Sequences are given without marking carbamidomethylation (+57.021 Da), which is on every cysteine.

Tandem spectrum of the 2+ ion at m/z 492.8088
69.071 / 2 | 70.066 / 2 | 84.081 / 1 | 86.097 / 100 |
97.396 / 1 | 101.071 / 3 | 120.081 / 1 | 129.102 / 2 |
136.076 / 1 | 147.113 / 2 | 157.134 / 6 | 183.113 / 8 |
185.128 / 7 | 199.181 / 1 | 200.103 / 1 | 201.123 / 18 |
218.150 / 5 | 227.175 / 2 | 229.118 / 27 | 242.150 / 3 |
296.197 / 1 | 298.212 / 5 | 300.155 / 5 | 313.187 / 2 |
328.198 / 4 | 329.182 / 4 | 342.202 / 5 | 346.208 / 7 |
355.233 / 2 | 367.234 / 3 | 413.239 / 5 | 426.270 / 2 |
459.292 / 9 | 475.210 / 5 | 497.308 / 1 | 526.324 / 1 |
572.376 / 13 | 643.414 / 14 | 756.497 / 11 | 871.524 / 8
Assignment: IDLALLQAK 99%
Modifications: none
Matched intensity: 91%
Backbone bonds with an ion: 8 of 8
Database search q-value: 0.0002
Fragment annotation: y1+ 147.113; y2+ 218.150; y3+ 346.208; y4+ 459.292; y5+ 572.376; y6+ 643.414; y7+ 756.497; y8+ 871.524; b2+ 229.118; b3+ 342.202; b4+ 413.239; b5+ 526.324; y1-H2O+ 129.102; y3-H2O+ 328.198; y3-NH3+ 329.182; a2+ 201.123; int. LA-CO 157.134; int. LA 185.128; int. LL-CO 199.181; int. QA 200.103; int. LL 227.175; int. LQ 242.150; int. LAL 298.212; int. DLA 300.155; int. LQA 313.187; int. LLQ 355.233; int. ALLQ 426.270; K-NH3 immonium 84.081; L/I immonium 86.097; Q immonium 101.071

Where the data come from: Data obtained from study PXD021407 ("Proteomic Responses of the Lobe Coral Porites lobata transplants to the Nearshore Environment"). The origin of the sample is Porites lobata. Experimental condition: material: coral fragment; extract: host S9 post-mitochondrial protein fraction, tryptic digest. Protease used: trypsin. Peptides were fragmented with HCD and the spectra were recorded on Q Exactive.